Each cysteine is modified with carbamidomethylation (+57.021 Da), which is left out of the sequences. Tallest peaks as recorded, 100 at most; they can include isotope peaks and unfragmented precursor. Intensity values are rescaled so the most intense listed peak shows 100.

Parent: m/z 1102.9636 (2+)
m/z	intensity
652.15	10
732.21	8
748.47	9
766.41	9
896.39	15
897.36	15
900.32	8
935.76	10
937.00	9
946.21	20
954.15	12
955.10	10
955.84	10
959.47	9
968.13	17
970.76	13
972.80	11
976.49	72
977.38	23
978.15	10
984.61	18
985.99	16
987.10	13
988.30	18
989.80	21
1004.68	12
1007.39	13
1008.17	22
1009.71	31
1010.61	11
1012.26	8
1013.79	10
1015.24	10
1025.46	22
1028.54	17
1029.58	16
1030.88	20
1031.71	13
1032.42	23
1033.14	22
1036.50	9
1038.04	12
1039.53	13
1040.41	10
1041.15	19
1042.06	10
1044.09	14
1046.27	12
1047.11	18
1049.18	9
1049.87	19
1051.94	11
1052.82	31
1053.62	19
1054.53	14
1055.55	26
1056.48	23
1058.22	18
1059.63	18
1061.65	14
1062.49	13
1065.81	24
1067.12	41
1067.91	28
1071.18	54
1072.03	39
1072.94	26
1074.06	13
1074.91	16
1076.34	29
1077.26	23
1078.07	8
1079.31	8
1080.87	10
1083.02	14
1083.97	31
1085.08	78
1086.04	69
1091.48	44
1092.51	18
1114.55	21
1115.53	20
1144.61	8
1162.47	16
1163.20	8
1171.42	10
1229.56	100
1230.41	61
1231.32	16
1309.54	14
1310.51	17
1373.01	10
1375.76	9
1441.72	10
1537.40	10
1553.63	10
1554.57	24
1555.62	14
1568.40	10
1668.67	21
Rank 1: TQQFFDEM(ox)ADPDLLEESSS (prob. 90%)
Modifications: oxidation on M8
Theoretical neutral mass: 2203.9103 Da
Precursor error: +1.1 ppm
Explained intensity: 24%
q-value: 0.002
From protein: V-type proton ATPase 116 kDa subunit a 1 (ATP6V0A1, Q93050)
Identified fragments: b5+ at 652.15 | b7+ at 896.39 | y9+ at 976.49 | y9+ isotope at 977.38 | b8-H2O+ at 1025.46 | y10+ at 1091.48 | y10+ isotope at 1092.51 | b9+ at 1114.55 | y11+ at 1162.47 | b10+ at 1229.56 | b10+ isotope at 1230.41 | y12+ at 1309.54 | b12+ at 1441.72 | y14+ at 1553.63 | b13+ at 1554.57 | b13+ isotope at 1555.62

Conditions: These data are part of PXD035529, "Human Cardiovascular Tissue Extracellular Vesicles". Sample conditions: organism: Homo sapiens; material: aortic valve tissue extracellular vesicles. Digestion was done with trypsin. The measurements used Orbitrap Fusion Lumos as the mass spectrometer and CID for fragmentation. The fragment scans are low resolution (about ±0.5 m/z).